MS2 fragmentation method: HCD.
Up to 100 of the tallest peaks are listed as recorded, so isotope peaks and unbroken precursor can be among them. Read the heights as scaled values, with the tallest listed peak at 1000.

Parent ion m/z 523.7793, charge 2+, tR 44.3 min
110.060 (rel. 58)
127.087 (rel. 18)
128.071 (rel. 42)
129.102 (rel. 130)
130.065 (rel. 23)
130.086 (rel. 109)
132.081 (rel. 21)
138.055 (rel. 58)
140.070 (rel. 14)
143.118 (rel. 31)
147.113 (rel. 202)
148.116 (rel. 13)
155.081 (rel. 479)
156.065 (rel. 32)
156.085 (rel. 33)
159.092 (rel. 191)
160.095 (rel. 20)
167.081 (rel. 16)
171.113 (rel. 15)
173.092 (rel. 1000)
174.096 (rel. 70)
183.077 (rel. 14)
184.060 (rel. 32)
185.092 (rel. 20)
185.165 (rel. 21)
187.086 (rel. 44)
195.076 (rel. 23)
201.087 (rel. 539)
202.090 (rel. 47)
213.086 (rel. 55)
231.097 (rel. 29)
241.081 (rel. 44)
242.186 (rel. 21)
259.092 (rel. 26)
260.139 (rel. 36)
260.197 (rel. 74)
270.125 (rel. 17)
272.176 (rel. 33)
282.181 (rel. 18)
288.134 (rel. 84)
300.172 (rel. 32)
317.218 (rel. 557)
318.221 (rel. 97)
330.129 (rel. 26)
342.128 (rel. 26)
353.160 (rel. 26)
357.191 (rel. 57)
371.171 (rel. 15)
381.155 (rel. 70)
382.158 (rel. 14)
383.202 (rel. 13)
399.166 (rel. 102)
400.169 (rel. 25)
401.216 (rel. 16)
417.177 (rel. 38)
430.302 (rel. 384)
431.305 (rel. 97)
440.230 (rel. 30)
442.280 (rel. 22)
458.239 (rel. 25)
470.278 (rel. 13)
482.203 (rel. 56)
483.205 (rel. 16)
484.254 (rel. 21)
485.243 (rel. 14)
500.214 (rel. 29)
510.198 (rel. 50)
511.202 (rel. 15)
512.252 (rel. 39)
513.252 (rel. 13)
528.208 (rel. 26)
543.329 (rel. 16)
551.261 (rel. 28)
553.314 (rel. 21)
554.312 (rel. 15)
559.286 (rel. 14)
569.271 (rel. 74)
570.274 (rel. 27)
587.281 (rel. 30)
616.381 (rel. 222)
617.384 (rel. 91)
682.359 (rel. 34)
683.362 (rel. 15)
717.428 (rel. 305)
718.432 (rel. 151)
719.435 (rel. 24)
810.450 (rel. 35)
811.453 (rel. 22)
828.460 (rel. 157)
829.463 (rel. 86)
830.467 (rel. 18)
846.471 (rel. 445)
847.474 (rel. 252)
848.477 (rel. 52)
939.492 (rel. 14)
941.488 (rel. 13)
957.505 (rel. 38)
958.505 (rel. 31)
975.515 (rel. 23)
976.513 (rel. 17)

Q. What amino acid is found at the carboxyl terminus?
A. Lysine, i.e. K.

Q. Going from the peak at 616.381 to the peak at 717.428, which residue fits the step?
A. For a gap of 101.047, the match is threonine (T), with residue mass 101.048.

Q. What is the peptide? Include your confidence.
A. AEETWLGLK - very strong

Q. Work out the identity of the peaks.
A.
  147.113 y1 +K
  260.197 y2 +L
  317.218 y3 +G
  430.302 y4 +L
  616.381 y5 +W
  717.428 y6 +T
  846.471 y7 +E
  975.515 y8 +E
  201.087 b2 +AE
  330.129 b3 +E
  129.102 y1-H2O
  130.086 y1-NH3
  242.186 y2-H2O
  828.460 y7-H2O
  957.505 y8-H2O
  183.077 b2-H2O
  173.092 a2
  143.118 internal LG-CO
  171.113 internal LG
  213.086 internal ET-H2O
  231.097 internal ET
  241.081 internal EE-H2O
  259.092 internal EE
  260.139 internal TW-CO
  270.125 internal TW-H2O
  272.176 internal WL-CO
  288.134 internal TW
  300.172 internal WL
  357.191 internal WLG
  399.166 internal ETW-H2O
  401.216 internal TWL
  417.177 internal ETW
  458.239 internal TWLG
  470.278 internal WLGL
  159.092 immonium W
  148.116 y1 M+1
  160.095 immonium W M+1
  174.096 a2 M+1
  202.090 b2 M+1
  318.221 y3 M+1
  400.169 internal ETW-H2O M+1
  431.305 y4 M+1
  617.384 y5 M+1
  718.432 y6 M+1
  719.435 y6 M+2
  829.463 y7-H2O M+1
  830.467 y7-H2O M+2
  847.474 y7 M+1
  848.477 y7 M+2
  958.505 y8-H2O M+1
  976.513 y8 M+1

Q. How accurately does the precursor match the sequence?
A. With a calculated m/z of 523.7795, the error comes to -0.3 ppm.

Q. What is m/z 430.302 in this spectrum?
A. The peak at m/z 430.302 belongs to y4, i.e. the last 4 residues (LGLK), charge 1+.

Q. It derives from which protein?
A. Carboxypeptidase A2 (CPA2, P48052), residues 400 to 408 (shared; other genes: 1).